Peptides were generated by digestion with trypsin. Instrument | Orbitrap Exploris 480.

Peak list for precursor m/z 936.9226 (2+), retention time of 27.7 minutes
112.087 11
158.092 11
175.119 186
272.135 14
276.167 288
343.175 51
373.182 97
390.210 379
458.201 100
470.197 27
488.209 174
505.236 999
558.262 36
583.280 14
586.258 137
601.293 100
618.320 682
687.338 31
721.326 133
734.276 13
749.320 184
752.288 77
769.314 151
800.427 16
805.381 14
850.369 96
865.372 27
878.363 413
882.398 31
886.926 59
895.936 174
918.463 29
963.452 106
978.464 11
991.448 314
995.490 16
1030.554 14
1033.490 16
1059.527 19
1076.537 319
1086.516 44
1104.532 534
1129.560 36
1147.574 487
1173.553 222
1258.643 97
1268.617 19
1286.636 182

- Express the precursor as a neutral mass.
  Computed: 1871.831 Da. Method: (m/z − 1.00728) × 2.

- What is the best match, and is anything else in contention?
  ADRDQYELLC(+47.98)LDNTR [high]

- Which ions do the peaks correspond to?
  112.087: R-NH3 immonium
158.092: y1-NH3
175.119: y1
272.135: int DR
276.167: y2
343.175: b3
373.182: y3-NH3
390.210: y3
458.201: b4
488.209: y4-NH3
505.236: y4
558.262: a5
586.258: b5
601.293: y5-NH3
618.320: y5
721.326: a6
749.320: b6
752.288: y6-NH3
769.314: y6
850.369: a7
865.372: y7-NH3
878.363: b7
882.398: y7
963.452: a8
978.464: y8-NH3
991.448: b8
995.490: y8
1076.537: a9
1086.516: b9-H2O
1104.532: b9

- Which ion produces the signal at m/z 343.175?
  The signal at m/z 343.175 corresponds to b3, namely the first 3 residues (ADR), charge 1+.